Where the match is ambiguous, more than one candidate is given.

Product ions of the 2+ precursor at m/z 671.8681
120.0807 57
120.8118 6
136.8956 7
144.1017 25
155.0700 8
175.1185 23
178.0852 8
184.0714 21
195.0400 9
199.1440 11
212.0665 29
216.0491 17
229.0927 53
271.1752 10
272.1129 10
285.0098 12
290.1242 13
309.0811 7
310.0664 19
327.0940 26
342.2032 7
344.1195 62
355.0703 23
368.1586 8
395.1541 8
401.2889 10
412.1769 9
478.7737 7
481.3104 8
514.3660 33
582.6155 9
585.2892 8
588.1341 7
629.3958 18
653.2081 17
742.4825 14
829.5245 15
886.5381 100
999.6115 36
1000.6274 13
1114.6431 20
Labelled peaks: 175.1185 -> y1, 401.2889 -> y3, 514.3660 -> y4, 629.3958 -> y5, 742.4825 -> y6, 829.5245 -> y7, 886.5381 -> y8, 999.6115 -> y9, 1114.6431 -> y10, 229.0927 -> b2, 344.1195 -> b3, 271.1752 -> y2-NH3, 212.0665 -> b2-NH3, 327.0940 -> b3-NH3, 342.2032 -> int. IDL
Assignment: NNDLGSIDLLLR
How sure: 99%
Other contenders: none
Mods: none; Elemental formula: C57H99N17O20; Monoisotopic mass: 1341.7252 Da; Precursor error: -2.7 ppm; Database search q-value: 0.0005; Precursor neutral mass: 1341.722 Da

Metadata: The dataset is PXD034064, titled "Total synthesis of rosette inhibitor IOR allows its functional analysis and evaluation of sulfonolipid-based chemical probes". Photoaffinity probe (7.5 µM) labelling with UV crosslinking, then click chemistry to biotin-TAMRA. Streptavidin enrichment with on-bead trypsin/Lys-C digestion, or in-gel digestion. Nano-LC on a 50 cm C18 column, DDA on Q Exactive Plus/HF. Cleavage enzyme: trypsin.